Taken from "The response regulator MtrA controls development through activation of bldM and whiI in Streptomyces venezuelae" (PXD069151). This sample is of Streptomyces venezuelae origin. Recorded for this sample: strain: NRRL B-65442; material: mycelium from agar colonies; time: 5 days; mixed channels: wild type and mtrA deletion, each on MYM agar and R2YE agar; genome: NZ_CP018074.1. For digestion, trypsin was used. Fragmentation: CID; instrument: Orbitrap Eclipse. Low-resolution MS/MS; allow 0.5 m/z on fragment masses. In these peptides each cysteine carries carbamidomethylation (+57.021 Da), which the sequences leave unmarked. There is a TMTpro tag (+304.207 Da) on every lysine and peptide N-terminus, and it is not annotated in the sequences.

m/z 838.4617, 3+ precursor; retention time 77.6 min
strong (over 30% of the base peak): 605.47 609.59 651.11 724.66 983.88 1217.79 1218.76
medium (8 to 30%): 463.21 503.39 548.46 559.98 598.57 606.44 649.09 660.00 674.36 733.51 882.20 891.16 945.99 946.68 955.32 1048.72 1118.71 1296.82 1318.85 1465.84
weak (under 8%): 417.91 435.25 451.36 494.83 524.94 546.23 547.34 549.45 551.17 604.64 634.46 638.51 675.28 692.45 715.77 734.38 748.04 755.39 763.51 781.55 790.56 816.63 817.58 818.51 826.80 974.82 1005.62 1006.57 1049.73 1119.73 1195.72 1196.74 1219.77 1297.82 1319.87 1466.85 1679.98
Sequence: SLEENQLVTFDVTQGPK, 99%
Modified residues: only the fixed ones | Calculated monoisotopic mass: 2512.3670 Da | Bonds covered: 12 of 16 | Observed mass: 2512.363 Da | Stretches of unproven order: S1-E3, N5-Q6, D11-V12
Peak annotations: 605.47 [y3] | 1217.79 [b8] | 724.66 [b10-H2O^2+] | 983.88 [b15^2+] | 609.59 [b8^2+] | 1218.76 [b8 isotope] | 651.11 [b9-H2O^2+] | 548.46 [y2] | 559.98 [b7^2+] | 1048.72 [y7] | 649.09 [y9^2+] | 660.00 [b9^2+] | 733.51 [y4] | 503.39 [b6^2+] | 1296.82 [y9] | 1318.85 [b9] | 891.16 [b13^2+] | 1118.71 [b7] | 882.20 [b13-H2O^2+] | 598.57 [y8^2+] | 955.32 [b14^2+] | 1465.84 [b10] | 945.99 [b14-H2O^2+] | 1049.73 [y7 isotope] | 1005.62 [b6] | 524.94 [y7^2+] | 1297.82 [y9 isotope] | 1319.87 [b9 isotope] | 1466.85 [b10 isotope] | 817.58 [y5-NH3] | 1006.57 [b6 isotope] | 417.91 [y5^2+] | 1195.72 [y8] | 549.45 [y2 isotope] | 451.36 [y1] | 1119.73 [b7 isotope] | 734.38 [y4 isotope] | 1196.74 [y8 isotope] | 816.63 [y5-H2O] | 1679.98 [b12] | 818.51 [y5-NH3 isotope] | 634.46 [b3] | 763.51 [b4]